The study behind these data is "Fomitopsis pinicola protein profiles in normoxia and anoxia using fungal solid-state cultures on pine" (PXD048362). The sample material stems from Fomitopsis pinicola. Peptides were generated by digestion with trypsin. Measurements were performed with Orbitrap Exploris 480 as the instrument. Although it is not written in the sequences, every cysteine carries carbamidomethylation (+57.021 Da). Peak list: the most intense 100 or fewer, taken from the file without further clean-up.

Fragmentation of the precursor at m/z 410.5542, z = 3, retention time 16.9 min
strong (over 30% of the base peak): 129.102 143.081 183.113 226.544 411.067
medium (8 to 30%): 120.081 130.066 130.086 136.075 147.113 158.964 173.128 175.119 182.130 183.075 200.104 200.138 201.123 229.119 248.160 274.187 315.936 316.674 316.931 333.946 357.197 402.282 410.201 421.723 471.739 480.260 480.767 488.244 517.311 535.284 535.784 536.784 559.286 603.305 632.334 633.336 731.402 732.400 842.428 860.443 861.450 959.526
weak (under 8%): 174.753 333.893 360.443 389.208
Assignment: AAQVEVDDVRK
Match probability: 99%
Backbone bonds with an ion: 8 of 10; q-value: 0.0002; Protein: RuvB-like helicase (FOMPIDRAFT_1030917, S8FCW8); Observed mass: 1228.641 Da
Peak annotations:
- y1-H2O, 129.102
- y1-NH3, 130.086
- b2, 143.081
- y1, 147.113
- y5++, 316.674
- y6-H2O++, 357.197
- y3, 402.282
- y7-H2O++, 421.723
- y8++, 480.260
- y4, 517.311
- y9-H2O++, 535.284
- y9-NH3++, 535.784
- y5, 632.334
- y5 isotope, 633.336
- y6, 731.402
- y6 isotope, 732.400
- y7-H2O, 842.428
- y7, 860.443
- y7 isotope, 861.450
- y8, 959.526